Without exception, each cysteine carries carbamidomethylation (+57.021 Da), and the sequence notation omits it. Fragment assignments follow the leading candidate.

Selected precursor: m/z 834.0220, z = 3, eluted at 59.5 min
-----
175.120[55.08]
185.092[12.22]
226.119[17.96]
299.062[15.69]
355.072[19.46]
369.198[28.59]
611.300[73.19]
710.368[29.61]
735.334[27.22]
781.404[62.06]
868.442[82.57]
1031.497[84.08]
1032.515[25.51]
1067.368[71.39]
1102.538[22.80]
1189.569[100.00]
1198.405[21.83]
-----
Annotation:
- 175.120: y1 +R
- 369.198: y3 +GH
- 611.300: y5 +NQ
- 710.368: y6 +V
- 781.404: y7 +A
- 868.442: y8 +S
- 1031.497: y9 +Y
- 1102.538: y10 +A
- 1189.569: y11 +S
- 1067.368: b9
- 1198.405: b10 +M
- 185.092: a2
Ranking:
#1 DPEGNEYM(ox)DMLSAYSAVNQGHR (confidence 60%)
#2 DPEGNEYMDM(ox)LSAYSAVNQGHR (confidence 40%)
Same sequence; the site is what is uncertain.
Protein's organism: Bacillus subtilis; Neutral mass: 2499.044 Da

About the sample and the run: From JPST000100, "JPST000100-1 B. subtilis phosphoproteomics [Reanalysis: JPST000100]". Sample from Bacillus subtilis. Peptides were generated by digestion with trypsin. Run on TripleTOF 5600.